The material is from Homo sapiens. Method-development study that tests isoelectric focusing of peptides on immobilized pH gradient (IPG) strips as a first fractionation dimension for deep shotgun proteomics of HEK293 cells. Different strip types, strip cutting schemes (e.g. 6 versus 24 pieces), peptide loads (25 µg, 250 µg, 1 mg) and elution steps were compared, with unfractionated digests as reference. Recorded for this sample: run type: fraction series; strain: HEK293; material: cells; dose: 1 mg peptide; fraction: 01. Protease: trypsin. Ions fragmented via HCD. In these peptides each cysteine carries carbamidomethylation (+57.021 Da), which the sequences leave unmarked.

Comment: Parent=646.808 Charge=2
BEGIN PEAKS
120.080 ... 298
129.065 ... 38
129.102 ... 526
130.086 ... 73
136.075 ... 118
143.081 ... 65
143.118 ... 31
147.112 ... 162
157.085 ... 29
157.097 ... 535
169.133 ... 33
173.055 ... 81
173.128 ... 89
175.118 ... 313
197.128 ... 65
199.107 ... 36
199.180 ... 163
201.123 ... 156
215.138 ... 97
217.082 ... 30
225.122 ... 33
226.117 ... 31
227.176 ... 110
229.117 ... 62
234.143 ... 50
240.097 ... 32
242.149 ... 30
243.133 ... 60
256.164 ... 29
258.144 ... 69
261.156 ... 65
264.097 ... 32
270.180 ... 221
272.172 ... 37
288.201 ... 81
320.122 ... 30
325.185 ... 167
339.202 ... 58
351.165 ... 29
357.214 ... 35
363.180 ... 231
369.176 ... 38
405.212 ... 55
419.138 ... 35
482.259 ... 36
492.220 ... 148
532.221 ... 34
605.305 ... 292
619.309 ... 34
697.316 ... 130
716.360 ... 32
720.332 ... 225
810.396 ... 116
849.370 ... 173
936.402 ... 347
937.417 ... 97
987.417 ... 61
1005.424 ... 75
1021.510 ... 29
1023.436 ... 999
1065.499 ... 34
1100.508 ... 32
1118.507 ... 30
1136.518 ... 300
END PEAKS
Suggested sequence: [Carbamyl]-LLSSEDIEGMR, very high
Calculated mass: 1291.6078 Da
Explained intensity: 65%
Bonds covered: 9 of 10
Protein: Methionine aminopeptidase 1 (METAP1, P53582)
Taxon: Homo sapiens
Neutral mass: 1291.601 Da
Order not shown by the fragments: G9-M10
Annotated peaks: 175.118 (y1), 363.180 (y3), 492.220 (y4), 605.305 (y5), 720.332 (y6), 849.370 (y7), 936.402 (y8), 1023.436 (y9), 1136.518 (y10), 157.097 (b1), 270.180 (b2), 357.214 (b3), 1118.507 (b10), 1005.424 (y9-18), 339.202 (b3-18), 129.102 (a1), 173.128 (LS-28 internal), 201.123 (LS internal), 215.138 (IE-28 internal), 217.082 (SE internal), 225.122 (IE-18 internal), 229.117 (DI internal), 243.133 (IE internal), 419.138 (SSED internal)